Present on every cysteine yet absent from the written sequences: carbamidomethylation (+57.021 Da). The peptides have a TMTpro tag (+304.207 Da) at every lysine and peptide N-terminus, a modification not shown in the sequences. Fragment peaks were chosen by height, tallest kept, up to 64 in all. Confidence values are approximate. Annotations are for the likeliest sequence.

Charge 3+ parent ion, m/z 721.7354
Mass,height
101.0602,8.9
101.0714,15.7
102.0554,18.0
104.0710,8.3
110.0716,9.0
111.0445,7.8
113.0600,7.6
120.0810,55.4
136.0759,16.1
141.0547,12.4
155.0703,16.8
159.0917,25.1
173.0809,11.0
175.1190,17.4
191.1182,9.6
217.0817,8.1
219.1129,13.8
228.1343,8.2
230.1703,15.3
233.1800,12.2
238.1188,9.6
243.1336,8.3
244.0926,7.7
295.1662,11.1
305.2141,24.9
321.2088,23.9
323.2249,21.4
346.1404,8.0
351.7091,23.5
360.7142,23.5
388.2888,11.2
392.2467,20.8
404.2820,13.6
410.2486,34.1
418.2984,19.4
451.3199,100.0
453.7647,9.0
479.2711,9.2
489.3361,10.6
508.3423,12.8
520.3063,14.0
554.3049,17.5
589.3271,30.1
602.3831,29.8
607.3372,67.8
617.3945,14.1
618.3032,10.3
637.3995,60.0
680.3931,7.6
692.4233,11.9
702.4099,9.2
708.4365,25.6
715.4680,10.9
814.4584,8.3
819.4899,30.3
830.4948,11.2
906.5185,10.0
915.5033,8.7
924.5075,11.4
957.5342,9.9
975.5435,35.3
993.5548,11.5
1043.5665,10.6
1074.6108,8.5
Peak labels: 451.32: y1 +K | 637.40: y2 +W | 708.44: y3 +A | 924.51: y5 +SE | 392.25: b1 +S | 520.31: b2 +Q | 607.34: b3 +S | 819.49: b5 +IV | 906.52: b6 +S | 993.55: b7 +S | 589.33: b3-H2O | 702.41: b4-H2O | 975.54: b7-H2O | 1074.61: b8-H2O | 217.08: internal SE | 101.07: imm(Q) | 102.06: imm(E) | 120.08: imm(F) | 159.09: imm(W) | 305.21: cleaved tag
Sequence: SQSIVSSVFSEAWK
Confidence in the match: confident, 99%
Not ruled out: -
Modified residues: only the fixed ones
Precursor error: -1.2 ppm
Protein match: Ras-associated and pleckstrin homology domains-containing protein 1 (RAPH1, Q70E73)
Location: 569-582
Precursor neutral mass: 2162.184 Da
Stretches of unproven order: I4-V5, V8-F9, S10-E11

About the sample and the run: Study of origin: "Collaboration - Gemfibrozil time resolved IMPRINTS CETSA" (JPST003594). Source organism: Homo sapiens. Digested with trypsin. Setup: Q Exactive, HCD.